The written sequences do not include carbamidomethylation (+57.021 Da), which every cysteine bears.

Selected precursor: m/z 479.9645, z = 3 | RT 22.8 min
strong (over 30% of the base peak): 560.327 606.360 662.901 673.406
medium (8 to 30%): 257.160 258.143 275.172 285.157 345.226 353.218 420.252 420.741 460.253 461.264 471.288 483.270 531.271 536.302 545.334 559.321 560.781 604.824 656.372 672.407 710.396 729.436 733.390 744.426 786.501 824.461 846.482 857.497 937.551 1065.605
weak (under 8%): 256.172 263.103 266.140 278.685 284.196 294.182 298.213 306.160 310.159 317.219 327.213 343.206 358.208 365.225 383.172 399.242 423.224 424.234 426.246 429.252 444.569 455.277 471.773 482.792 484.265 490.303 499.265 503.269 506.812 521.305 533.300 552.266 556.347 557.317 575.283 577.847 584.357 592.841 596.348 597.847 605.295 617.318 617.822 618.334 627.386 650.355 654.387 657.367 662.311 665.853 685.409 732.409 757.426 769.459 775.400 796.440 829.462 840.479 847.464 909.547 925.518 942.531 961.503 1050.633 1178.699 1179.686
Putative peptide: ILGLVTREPALQK 99%
Formula: C65H116N18O18
Theoretical neutral mass: 1436.8715 Da
Precursor mass error: +0.1 ppm
Backbone bonds with an ion: 9 of 12
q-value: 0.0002
Marked peaks: y2-H2O 257.160, y2-NH3 258.143, y2 275.172, b3 284.196, y8²⁺ 471.773, b9²⁺ 490.303, y9²⁺ 521.305, y5 556.347, y10²⁺ 577.847, y11-NH3²⁺ 597.847, y11²⁺ 606.360, y12-NH3²⁺ 654.387, y12²⁺ 662.901, y7-NH3 824.461, y8-NH3 925.518, y8 942.531, b10 1050.633
Apparently also in the isolation window: GNIIVDLGR [z=2] - b3 285.157, y3 345.226, y4 460.253, y5 559.321, y6 672.407

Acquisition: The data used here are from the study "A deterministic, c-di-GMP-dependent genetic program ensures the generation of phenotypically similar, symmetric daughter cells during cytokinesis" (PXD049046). The origin of the sample is Myxococcus xanthus. Conditions of this sample: material: cells; treatment: biotin 100 µM and cephalexin 35 µg/ml; time: 4 h; medium: 1% CTT liquid medium; extract: streptavidin enrichment of biotinylated proteins, on-bead tryptic digest. Proteins were cut into peptides with trypsin. Fragmentation: HCD; instrument: Orbitrap Exploris 480.